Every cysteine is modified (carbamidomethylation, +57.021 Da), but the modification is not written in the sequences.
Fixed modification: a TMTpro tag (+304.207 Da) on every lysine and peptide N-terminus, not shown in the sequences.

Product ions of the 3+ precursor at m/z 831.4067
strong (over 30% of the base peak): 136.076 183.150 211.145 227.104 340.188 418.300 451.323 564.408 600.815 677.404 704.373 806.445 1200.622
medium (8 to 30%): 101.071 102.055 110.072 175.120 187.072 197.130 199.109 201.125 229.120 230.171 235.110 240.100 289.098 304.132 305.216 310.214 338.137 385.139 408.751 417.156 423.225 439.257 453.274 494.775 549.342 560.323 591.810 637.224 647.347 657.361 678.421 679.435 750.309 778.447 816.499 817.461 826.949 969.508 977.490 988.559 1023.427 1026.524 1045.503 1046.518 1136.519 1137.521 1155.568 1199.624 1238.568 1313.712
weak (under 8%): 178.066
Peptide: IMQEYGEVTCCLGSSANLR
Confidence: very strong, 99%
Other contenders: none found
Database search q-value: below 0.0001; Protein: Transmembrane protein 94 (Tmem94, Q7TSH8); Residues: 993-1011; Species: Mus musculus; Residues the ladder does not order: S15-L18
Peak labels: y1 175.12; y5 560.32; y6 647.35; y7 704.37; y8 817.46; y9 977.49; y10 1137.52; y11 1238.57; b1 418.30; b2 549.34; b3 677.40; b4 806.45; b5 969.51; b6 1026.52; b7 1155.57; a4 778.45; Q immonium 101.07; E immonium 102.06; Y immonium 136.08; whole tag 305.22

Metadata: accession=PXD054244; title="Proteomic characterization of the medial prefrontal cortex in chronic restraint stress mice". Origin (species): Mus musculus. Sample details: material: medial prefrontal cortex. Digestion protease: trypsin. The instrument was Orbitrap Fusion Lumos.